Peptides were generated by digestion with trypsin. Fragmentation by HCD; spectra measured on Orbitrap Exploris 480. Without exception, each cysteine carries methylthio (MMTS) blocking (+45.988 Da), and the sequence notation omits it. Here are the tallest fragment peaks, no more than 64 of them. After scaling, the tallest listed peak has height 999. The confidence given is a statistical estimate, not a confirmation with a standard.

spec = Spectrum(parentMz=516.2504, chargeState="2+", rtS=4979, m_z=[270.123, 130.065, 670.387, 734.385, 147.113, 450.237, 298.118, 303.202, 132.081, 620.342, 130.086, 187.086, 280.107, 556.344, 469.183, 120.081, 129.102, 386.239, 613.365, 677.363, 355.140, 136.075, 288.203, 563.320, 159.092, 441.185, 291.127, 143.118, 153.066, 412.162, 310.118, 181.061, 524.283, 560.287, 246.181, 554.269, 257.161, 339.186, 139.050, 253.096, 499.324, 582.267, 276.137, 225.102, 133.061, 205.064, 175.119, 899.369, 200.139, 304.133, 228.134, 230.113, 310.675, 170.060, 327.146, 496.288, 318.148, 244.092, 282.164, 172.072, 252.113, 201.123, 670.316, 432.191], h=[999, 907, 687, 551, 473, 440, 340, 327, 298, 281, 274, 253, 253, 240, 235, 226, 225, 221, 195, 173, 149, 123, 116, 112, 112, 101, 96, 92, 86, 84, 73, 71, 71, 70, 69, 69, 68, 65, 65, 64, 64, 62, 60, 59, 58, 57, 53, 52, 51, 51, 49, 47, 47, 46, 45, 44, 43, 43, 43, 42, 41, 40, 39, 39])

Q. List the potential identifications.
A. (-17.03)-QWGGGIM(+15.99)GVK - near certain, 99%

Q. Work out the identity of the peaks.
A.
mz,ion
129.102,y1-H2O
130.086,y1-NH3
147.113,y1
159.092,immonium W
172.072,internal GGG
205.064,internal M(+15.99)G
228.134,internal GGI
246.181,y2
270.123,a2
280.107,b2-H2O
282.164,y5^2
298.118,b2
303.202,y3
304.133,internal M(+15.99)GV
310.675,y6^2
318.148,internal GIM(+15.99)
327.146,a3
339.186,y7^2
355.140,b3
386.239,y4-CH4SO
412.162,b4
441.185,a5
450.237,y4
469.183,b5
499.324,y5-CH4SO
554.269,a6
556.344,y6-CH4SO
563.320,y5
582.267,b6
613.365,y7-CH4SO
620.342,y6
670.387,y8-CH4SO
677.363,y7
734.385,y8

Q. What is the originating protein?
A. 60S ribosomal protein L7a (AXG93_3825s1270, A0A176W861), residues 233 to 242; number of other genes with the same peptide: 1.

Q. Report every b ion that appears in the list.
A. b2, b3, b4, b5 and b6.

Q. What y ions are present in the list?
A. y1, y2, y3, y4, y5, y6, y7 and y8.